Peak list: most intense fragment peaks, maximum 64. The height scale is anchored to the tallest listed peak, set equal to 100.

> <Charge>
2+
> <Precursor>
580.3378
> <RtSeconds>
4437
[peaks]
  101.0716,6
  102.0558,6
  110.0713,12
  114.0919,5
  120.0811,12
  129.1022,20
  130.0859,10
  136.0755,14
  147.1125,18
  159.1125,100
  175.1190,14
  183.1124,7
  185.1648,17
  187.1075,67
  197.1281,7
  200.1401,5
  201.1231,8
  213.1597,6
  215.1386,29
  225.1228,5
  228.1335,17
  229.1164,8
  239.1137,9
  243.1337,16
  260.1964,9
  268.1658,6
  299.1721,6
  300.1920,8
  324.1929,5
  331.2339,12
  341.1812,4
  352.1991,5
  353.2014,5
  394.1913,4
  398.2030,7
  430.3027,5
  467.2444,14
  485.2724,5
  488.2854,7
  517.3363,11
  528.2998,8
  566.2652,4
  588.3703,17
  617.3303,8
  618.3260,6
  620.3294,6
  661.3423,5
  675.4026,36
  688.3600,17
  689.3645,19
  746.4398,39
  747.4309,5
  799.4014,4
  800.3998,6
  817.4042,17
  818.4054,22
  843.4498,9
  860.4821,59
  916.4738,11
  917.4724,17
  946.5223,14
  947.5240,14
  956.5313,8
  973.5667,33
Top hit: SVLNASASVALK (99%)
Precursor mass error: +0.2 ppm
Explained intensity: 56%
Backbone bonds with an ion: 10 of 11
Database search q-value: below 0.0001
Protein match: Cytochrome P450 CYP4F15 (Cyp4f15, Q99N18)
Measured neutral mass: 1158.661 Da
Stretches of unproven order: S1-V2
Ions assigned: 147.1125 y1, 260.1964 y2, 331.2339 y3, 430.3027 y4, 517.3363 y5, 588.3703 y6, 675.4026 y7, 746.4398 y8, 860.4821 y9, 973.5667 y10, 187.1075 b2, 300.1920 b3, 485.2724 b5, 129.1022 y1-H2O, 130.0859 y1-NH3, 843.4498 y9-NH3, 956.5313 y10-NH3, 159.1125 a2, 185.1648 internal-VL-CO, 200.1401 internal-LN-CO, 213.1597 internal-VL, 228.1335 internal-LN, 299.1721 internal-LNA

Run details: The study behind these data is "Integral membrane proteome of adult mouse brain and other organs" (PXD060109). Biological source: Mus musculus. Sample details: genotype: wild type; material: bladder; extract: integral membrane fraction (carbonate-extracted); time: adult. The peptides come from proteins digested with trypsin.